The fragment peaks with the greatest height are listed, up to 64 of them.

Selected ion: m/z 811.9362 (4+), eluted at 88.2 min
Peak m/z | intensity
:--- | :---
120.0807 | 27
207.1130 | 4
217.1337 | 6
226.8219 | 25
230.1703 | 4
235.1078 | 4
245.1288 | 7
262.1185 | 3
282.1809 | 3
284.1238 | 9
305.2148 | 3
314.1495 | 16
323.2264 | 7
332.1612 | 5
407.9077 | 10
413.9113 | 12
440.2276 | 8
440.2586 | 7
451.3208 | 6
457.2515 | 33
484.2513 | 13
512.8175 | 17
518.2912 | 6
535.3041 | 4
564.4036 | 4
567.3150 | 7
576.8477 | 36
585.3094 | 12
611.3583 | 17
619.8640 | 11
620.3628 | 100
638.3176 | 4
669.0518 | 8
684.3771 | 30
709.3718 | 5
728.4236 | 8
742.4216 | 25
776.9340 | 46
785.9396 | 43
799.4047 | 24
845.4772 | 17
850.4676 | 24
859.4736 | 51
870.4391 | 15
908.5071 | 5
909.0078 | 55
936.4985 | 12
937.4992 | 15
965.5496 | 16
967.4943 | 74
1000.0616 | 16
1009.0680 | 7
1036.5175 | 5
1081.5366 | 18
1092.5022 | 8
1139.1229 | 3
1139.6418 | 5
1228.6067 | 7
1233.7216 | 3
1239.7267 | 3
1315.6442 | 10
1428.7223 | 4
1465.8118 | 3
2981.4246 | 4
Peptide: (tmtpro)-TEGK(tmtpro)QSPFSFVLSFNPADVQPNAR
Probability: 0.99
Mods: a TMTpro tag on the N-terminus and a TMTpro tag on K4; Precursor mass error: -0.5 ppm; Share of listed intensity explained: 79%; Cleavages seen: 17 of 23; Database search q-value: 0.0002; Observed mass: 3243.716 Da; Order not shown by the fragments: T1-E2, G3-K4, P7-F8, P21-R24
Peak labels:
imm(F): 120.0807
internal FS-28: 207.1130
internal PF-28: 217.1337
internal FS: 235.1078
internal PF: 245.1288
internal FN: 262.1185
internal PAD: 284.1238
intact tag: 305.2148
internal SPF-18: 314.1495
internal SPF: 332.1612
y4-17: 440.2276
y4: 457.2515
y9^2: 484.2513
b4^2: 512.8175
b2: 535.3041
b5^2: 576.8477
y5: 585.3094
b6-18^2: 611.3583
b6^2: 620.3628
y6: 684.3771
b8^2: 742.4216
b9-18^2: 776.9340
b9^2: 785.9396
y7: 799.4047
b10-18^2: 850.4676
b10^2: 859.4736
y8: 870.4391
b11^2: 909.0078
b12^2: 965.5496
y9: 967.4943
b13-18^2: 1000.0616
b13^2: 1009.0680
y10: 1081.5366
y11: 1228.6067
b6: 1239.7267
y12: 1315.6442
y13: 1428.7223

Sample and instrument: Proteins were digested with trypsin. Instrument = Orbitrap Fusion Lumos.